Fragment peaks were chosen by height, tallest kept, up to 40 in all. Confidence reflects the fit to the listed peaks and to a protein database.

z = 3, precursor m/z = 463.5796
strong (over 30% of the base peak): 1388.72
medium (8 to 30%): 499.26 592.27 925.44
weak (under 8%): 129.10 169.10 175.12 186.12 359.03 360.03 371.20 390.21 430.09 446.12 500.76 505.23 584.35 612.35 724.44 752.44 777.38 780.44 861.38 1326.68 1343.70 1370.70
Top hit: RVDQLK(cam)SDQSR, probable, 90%
Calculated monoisotopic mass: 1387.7168 Da
Matched intensity: 71%
Cleavages seen: 7 of 10
Measured neutral mass: 1387.717 Da
Residues the ladder does not order: R1-D3, Q9-S10
Annotation:
y1	175.12
b3	371.20
y3	390.21
b4	499.26
y8-H2O^2	500.76
y4	505.23
a5	584.35
y5	592.27
b5	612.35
y6	777.38
b6-NH3	780.44
prec	1388.72

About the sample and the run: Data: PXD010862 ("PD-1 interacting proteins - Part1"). Species of origin: Mus musculus. Sample conditions: material: CD4+ effector T cells; extract: Strep-Tactin affinity purification of PD-1 complexes. Digest: trypsin. Analysis was carried out on Orbitrap Fusion Lumos. Where isotope peaks gave a fragment's charge, it was converted to its singly charged m/z.